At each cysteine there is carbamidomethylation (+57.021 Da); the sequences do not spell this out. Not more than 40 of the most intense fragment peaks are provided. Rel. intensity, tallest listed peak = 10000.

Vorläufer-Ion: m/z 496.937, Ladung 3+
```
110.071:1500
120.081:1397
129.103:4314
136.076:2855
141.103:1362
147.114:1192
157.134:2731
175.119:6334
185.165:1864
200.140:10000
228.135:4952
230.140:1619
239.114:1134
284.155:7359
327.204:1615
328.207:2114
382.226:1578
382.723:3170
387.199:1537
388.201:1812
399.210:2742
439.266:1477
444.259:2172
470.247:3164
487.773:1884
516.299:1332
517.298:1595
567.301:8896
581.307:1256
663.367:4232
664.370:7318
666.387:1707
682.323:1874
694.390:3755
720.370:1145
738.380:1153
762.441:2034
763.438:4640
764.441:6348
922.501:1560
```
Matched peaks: 110.071 [imm. H]; 157.134 [a2]; 175.119 [y1]; 284.155 [y5++]; 399.210 [y3]; 470.247 [y4]; 567.301 [y5]; 581.307 [b6]; 682.323 [y6]; 694.390 [b7]; 922.501 [b9]
Plausible peptides:
1) ALTHTGLIDPASHR 99%
Formula: C64H105N21O20
Bonds covered: 7 of 13
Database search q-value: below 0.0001
Protein match: (thale cress) hypothetical protein (AXX17_At3g07450, A0A384LA38)
Protein positions: 71-84
Protein's organism: Arabidopsis thaliana
Neutral mass: 1487.789 Da
Order not shown by the fragments: A1-G6, S12-H13

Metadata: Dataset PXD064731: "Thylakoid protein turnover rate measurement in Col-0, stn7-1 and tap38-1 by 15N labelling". Species: Arabidopsis thaliana. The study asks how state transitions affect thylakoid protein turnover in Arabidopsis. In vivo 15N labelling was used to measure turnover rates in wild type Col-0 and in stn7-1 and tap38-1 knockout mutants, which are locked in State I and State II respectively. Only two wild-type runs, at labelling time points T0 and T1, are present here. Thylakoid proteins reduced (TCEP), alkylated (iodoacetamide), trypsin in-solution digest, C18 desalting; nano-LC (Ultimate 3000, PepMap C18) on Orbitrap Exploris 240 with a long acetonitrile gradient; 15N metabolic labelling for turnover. Conditions of this sample: strain: Col-0; genotype: wild type; treatment: 15N metabolic labelling. Enzymatic digestion was performed using trypsin. Recorded with HCD fragmentation (instrument: Orbitrap Exploris 240).